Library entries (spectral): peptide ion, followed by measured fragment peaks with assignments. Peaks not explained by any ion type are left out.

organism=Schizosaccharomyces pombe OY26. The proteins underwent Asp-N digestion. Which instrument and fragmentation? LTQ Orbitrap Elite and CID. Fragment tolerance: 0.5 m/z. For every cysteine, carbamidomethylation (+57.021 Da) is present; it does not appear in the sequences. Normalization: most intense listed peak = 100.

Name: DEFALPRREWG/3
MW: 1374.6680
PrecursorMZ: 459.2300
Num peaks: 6
217.02 6 a2
245.06 9 b2
400.94 6 y6^2
493.00 32 y8^2
557.47 12 y9-H2O^2
566.55 100 y9^2
Confidence in the match: 0.99